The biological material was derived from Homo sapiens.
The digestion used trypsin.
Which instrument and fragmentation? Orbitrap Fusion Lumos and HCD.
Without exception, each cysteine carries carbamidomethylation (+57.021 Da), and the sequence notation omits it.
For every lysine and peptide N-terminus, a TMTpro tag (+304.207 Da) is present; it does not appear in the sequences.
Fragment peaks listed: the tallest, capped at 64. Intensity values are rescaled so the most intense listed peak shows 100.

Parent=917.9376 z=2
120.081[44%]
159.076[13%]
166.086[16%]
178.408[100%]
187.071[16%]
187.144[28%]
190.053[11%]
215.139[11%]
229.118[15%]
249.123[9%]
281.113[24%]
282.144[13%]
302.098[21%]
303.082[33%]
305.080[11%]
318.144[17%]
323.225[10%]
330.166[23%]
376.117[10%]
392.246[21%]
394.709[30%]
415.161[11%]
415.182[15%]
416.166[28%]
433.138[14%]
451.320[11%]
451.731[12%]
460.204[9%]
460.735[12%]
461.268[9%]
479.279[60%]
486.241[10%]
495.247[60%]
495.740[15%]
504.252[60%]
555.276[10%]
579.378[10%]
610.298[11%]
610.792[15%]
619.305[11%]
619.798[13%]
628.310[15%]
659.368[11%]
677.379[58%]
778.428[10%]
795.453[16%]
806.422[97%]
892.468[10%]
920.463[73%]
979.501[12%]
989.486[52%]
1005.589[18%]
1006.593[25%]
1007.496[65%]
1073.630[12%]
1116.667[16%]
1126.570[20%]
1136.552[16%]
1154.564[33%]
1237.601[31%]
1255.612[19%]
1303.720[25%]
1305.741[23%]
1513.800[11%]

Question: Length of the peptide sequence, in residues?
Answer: Its length is 14 residues.

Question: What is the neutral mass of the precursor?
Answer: From (m/z − 1.00728) × 2 we get 1833.861 Da.

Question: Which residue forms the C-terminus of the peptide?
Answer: It is phenylalanine (F).

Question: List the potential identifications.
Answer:
1) SSPTENSFTLDADF (near certain)

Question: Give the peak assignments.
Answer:
* 120.081 = Imm-F
* 159.076 = int(DA-CO)
* 166.086 = y1
* 187.071 = int(DA)
* 187.144 = int(TL-CO)
* 215.139 = int(TL)
* 229.118 = int(LD)
* 249.123 = int(FT)
* 281.113 = y2
* 302.098 = int(DAD)
* 330.166 = int(TLD)
* 392.246 = b1
* 415.182 = int(SPTE)
* 461.268 = b2-H2O
* 479.279 = b2
* 659.368 = b4-H2O
* 677.379 = b4
* 778.428 = a5
* 806.422 = b5
* 892.468 = a6
* 920.463 = b6
* 979.501 = a7
* 989.486 = b7-H2O
* 1007.496 = b7
* 1126.570 = a8
* 1136.552 = b8-H2O
* 1154.564 = b8
* 1237.601 = b9-H2O
* 1255.612 = b9

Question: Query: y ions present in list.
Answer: y1 and y2.

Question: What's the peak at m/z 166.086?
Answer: m/z 166.086 is identified as y1, representing the last residue (F), charge 1+.

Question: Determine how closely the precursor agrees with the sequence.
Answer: That is an error of +0.7 ppm, since the calculated m/z is 917.9369.